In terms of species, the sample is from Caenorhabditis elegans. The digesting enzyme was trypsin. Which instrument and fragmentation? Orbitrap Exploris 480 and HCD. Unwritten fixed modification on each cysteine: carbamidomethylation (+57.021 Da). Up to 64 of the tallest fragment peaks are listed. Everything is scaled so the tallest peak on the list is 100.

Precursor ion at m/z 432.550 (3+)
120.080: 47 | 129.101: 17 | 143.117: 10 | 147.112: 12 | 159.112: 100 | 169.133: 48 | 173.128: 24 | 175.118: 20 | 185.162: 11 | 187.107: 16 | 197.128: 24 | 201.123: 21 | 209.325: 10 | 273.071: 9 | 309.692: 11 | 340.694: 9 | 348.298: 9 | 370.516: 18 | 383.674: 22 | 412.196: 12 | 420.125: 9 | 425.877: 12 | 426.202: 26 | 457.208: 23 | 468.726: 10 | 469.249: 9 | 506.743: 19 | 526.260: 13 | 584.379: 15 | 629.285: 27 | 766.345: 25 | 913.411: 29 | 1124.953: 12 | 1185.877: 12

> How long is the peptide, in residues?
Residues: 10.

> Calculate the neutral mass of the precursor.
A neutral mass of 1294.628 Da follows from (m/z − 1.00728) × 3.

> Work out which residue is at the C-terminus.
Arginine, R.

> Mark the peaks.
immonium F = 120.080; a2 = 159.112; int. VP-CO = 169.133; y1 = 175.118; b2 = 187.107; int. VP = 197.128; y8+++ = 370.516; y5++ = 383.674; y6++ = 457.208; y7++ = 506.743; y4 = 629.285; y5 = 766.345; y6 = 913.411

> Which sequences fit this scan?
{"SVPVFHCFFR": "firm, 99%"}